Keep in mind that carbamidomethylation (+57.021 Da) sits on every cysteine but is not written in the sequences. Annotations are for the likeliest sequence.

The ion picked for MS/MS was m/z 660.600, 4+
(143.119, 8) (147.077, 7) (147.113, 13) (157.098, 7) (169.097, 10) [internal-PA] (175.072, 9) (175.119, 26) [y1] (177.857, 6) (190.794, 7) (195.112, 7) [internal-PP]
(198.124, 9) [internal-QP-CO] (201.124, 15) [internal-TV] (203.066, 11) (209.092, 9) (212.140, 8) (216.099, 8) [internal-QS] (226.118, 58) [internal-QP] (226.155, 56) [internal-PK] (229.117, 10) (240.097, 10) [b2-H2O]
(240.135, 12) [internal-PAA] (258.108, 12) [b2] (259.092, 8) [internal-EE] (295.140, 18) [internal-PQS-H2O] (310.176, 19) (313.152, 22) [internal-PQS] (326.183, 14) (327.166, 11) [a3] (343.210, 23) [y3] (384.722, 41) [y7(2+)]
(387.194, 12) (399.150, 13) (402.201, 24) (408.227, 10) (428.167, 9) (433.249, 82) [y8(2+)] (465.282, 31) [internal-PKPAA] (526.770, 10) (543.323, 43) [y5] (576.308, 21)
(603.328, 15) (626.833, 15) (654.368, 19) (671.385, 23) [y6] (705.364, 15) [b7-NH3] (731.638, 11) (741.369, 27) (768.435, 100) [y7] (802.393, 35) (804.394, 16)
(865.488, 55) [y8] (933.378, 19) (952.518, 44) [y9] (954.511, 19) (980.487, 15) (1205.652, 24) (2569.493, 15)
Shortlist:
* EQPKPAAPKEESAVPQSPPQTVPAR | fairly high
Elemental formula: C115H187N33O38; Calculated mass: 2638.3715 Da; Bond coverage: 8 of 24; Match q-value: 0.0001; Protein's organism: Madurella mycetomatis

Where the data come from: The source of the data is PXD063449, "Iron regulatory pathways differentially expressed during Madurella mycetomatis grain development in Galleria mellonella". The sample is from Madurella mycetomatis. Conditions of this sample: strain: MM55; material: mycelia; treatment: iron limitation; time: 7 days; medium: iron-deplete yeast nitrogen base with glucose and glutamine, pH 6.5; extract: SDS lysate, FASP tryptic digest. The proteins were cleaved with trypsin. Fragmentation by HCD; spectra measured on Q Exactive.